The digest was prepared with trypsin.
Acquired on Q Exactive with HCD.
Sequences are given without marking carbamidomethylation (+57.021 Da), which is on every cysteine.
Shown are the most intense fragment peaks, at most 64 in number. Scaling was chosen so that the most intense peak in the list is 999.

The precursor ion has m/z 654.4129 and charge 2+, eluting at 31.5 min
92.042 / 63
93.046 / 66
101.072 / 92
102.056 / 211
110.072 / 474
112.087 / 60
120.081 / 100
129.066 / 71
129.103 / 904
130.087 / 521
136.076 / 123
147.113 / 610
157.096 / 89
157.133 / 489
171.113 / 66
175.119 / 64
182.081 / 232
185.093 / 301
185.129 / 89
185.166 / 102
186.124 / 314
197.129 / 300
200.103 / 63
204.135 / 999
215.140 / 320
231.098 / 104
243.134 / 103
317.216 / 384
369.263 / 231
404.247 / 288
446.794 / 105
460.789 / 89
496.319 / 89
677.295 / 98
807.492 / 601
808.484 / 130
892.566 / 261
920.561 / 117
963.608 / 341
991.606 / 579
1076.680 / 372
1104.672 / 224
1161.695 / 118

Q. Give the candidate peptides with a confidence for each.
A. LVRPVQNLALGK
Posterior probability: 99%
Also possible: -

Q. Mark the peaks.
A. 101.07 immonium Q, 112.09 immonium R-NH3, 129.10 y1-H2O, 130.09 y1-NH3, 147.11 y1, 157.13 int. LA-CO, 171.11 int. LG, 185.13 int. LA, 185.17 a2, 186.12 y2-H2O, 197.13 int. PV, 204.14 y2, 317.22 y3, 369.26 b3, 404.25 b7^2, 460.79 b8^2, 807.49 b7, 920.56 b8, 963.61 a9, 991.61 b9, 1161.70 b11

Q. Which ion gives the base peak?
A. m/z 204.135 is due to y2, that is, the last 2 residues (GK), charge 1+.